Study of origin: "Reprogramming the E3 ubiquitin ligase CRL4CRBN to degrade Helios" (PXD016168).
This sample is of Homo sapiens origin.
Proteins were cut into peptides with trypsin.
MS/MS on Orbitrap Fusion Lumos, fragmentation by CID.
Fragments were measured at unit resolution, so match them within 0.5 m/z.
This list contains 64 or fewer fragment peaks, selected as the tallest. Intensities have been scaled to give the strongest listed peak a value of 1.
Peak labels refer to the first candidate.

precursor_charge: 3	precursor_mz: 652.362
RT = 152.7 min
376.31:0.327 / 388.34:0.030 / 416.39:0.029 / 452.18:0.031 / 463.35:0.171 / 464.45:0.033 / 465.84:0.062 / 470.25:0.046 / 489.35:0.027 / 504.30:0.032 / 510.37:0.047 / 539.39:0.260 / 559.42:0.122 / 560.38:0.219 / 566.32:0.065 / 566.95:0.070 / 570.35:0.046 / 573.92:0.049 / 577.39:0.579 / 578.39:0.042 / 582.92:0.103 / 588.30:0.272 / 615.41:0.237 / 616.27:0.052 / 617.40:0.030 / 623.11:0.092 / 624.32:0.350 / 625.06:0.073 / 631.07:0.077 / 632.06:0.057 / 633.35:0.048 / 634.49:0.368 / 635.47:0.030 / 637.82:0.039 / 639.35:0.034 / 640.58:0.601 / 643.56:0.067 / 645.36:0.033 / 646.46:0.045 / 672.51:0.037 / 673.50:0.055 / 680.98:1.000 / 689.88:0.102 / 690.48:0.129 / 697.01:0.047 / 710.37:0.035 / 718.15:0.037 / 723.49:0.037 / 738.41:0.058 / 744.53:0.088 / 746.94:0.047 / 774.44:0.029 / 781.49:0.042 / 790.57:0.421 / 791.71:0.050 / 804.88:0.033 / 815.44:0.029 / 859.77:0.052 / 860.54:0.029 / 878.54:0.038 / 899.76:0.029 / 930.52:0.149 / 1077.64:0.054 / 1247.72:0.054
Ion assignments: 376.31 is y1; 463.35 is y2; 464.45 is y2+i; 465.84 is b7²⁺; 539.39 is b8²⁺; 559.42 is y3-H2O; 560.38 is b3; 577.39 is y3; 578.39 is y3+i; 582.92 is b9²⁺; 624.32 is b10-H2O²⁺; 633.35 is b10²⁺; 672.51 is y4-H2O; 680.98 is b11-H2O²⁺; 690.48 is y4; 744.53 is b5; 790.57 is b13²⁺; 878.54 is y6; 930.52 is b7; 1077.64 is b8; 1247.72 is b10-H2O
Peptide: [TMT6plex]-C[Carbamidomethyl]GIALGEFSTLNSK[TMT6plex]
Reliability: almost certain
Runners-up: none found
PTMs: a TMT 6/10/11-plex tag on the N-terminus, carbamidomethylation on C1 and a TMT 6/10/11-plex tag on K14
Formula: C80[13C]8H145N19[15N]2O26S
Explained intensity: 57%
Cleavages seen: 9 of 13
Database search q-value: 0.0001
From protein: ATPase family AAA domain-containing protein 5 (ATAD5, Q96QE3)
Location: 909-922
Species: Homo sapiens
Precursor neutral mass: 1954.064 Da
Order not shown by the fragments: C1-I3, A4-L5, G6-E7